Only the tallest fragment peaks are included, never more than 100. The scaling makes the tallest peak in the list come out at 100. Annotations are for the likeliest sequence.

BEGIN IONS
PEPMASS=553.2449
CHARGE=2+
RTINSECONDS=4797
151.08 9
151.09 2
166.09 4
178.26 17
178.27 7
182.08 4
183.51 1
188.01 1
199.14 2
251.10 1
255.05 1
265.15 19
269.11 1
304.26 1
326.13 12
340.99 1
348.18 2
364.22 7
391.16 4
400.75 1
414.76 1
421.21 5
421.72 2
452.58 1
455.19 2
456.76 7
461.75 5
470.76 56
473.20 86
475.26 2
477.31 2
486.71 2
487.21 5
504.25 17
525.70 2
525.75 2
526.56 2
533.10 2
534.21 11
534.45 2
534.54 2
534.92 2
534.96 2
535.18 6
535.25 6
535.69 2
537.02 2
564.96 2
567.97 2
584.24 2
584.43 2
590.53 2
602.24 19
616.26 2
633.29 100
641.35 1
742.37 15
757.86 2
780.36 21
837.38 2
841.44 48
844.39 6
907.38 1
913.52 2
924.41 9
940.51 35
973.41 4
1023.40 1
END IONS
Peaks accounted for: 182.08 -> y1, 269.11 -> y2, 326.13 -> y3, 473.20 -> y4, 602.24 -> y5, 391.16 -> b3, 504.25 -> b4, 633.29 -> b5, 780.36 -> b6, 837.38 -> b7, 924.41 -> b8, 251.10 -> y2-H2O, 455.19 -> y4-H2O, 584.24 -> y5-H2O, 844.39 -> y7-H2O, 487.21 -> b4-NH3, 616.26 -> b5-NH3, 907.38 -> b8-NH3
Sequence: NEFLEFGSY
P(correct): 99%
Modifications: none
Molecular formula: C52H68N10O17
Mass error: -1.0 ppm
Share of listed intensity explained: 48%
Bond coverage: 6 of 8
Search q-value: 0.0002
Protein match: 55 kDa erythrocyte membrane protein (MPP1, Q00013)
Location: 346-354
Protein's organism: Homo sapiens
Stretches of unproven order: N1-F3

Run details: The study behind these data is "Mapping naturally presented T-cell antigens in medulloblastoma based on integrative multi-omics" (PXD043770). Sample organism: Homo sapiens. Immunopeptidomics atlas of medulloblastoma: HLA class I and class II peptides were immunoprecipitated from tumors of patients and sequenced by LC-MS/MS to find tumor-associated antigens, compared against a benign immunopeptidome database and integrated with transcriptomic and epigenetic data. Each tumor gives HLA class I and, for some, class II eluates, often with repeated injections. Sample details: material: brain tumor tissue; clinical group: medulloblastoma; extract: HLA class I immunoprecipitation (W6/32). Protease: none. Which instrument and fragmentation? Orbitrap Fusion Lumos and CID.